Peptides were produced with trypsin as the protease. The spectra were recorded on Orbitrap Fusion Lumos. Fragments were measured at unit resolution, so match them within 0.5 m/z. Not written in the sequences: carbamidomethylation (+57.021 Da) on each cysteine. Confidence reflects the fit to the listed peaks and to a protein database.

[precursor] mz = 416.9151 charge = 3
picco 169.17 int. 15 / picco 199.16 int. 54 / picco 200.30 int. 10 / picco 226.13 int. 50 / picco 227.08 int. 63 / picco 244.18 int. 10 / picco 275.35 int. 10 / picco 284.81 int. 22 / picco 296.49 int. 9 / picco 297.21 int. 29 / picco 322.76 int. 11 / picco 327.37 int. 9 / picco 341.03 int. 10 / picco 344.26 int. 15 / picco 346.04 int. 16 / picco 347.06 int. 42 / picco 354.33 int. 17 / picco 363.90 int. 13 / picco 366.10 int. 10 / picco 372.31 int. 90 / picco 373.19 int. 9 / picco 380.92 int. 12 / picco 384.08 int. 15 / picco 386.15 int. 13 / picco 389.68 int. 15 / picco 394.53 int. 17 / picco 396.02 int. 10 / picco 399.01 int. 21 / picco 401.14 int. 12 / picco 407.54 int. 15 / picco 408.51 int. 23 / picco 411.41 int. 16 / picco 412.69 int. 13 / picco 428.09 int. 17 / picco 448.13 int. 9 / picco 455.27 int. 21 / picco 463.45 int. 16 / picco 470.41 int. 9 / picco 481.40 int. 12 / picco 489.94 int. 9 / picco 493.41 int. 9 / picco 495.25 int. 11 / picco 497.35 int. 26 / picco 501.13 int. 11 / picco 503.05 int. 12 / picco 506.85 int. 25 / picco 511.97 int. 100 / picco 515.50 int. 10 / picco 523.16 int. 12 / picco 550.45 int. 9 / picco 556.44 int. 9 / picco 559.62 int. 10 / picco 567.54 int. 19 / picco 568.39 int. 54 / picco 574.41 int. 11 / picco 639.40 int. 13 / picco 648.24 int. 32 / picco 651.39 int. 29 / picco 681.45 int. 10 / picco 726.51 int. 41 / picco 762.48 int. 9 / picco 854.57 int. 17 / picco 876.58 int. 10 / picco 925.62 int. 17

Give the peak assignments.
199.16 is a2; 227.08 is b2; 275.35 is y2; 363.90 is y7++; 372.31 is y3; 373.19 is y3 iso1; 380.92 is b8-H2O++; 389.68 is b8++; 428.09 is y8++; 463.45 is y9++; 511.97 is y10++; 568.39 is y5; 639.40 is y6; 681.45 is b7; 726.51 is y7; 854.57 is y8; 925.62 is y9

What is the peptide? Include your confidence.
PEPAKSAPVPKK
Estimated probability: 99%
Not ruled out: none

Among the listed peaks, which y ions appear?
y2, y3, y5, y6, y7, y8, y9 and y10.

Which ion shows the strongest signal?
At m/z 511.97: y10++, corresponding to the last 10 residues (PAKSAPVPKK), charge 2+.

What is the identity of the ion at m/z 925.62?
It is y9 at m/z 925.62: the last 9 residues (AKSAPVPKK), charge 1+.